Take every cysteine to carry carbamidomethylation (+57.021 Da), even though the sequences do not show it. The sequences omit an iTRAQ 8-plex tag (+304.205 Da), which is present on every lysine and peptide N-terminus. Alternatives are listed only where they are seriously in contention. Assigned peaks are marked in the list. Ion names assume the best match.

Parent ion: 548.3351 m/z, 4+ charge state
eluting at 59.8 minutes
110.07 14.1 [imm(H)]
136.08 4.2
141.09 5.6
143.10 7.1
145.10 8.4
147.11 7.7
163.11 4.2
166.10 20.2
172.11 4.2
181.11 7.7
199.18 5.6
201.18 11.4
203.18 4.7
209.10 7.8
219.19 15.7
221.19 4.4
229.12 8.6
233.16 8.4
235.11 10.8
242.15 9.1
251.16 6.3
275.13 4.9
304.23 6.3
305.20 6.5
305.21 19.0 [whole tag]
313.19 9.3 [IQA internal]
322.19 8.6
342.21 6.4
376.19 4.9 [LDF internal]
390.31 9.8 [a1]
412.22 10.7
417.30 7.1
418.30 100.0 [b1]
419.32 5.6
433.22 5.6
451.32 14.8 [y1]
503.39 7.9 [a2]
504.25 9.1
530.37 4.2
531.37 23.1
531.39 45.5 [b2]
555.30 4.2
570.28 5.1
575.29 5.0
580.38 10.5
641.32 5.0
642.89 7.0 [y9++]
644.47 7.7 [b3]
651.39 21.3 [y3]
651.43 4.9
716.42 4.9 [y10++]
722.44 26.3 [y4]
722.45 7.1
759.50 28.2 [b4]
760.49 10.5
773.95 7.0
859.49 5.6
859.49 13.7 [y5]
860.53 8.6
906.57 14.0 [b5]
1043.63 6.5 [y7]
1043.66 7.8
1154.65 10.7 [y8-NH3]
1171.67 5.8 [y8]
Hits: {"LILDFIQAIHAAEK": "firm, 99%"}
Share of listed intensity explained: 52% | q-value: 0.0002 | Precursor neutral mass: 2189.311 Da | Order not fixed by the main ion series: A8-I9, A12-E13

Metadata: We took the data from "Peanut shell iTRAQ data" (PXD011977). The specimen is from Arachis hypogaea. The sample: run type: fraction series; material: shell; extract: high-pH reversed-phase peptide fraction; itraq channels: mixed treatment conditions. Digestion was done with trypsin. Instrument of acquisition: TripleTOF 5600.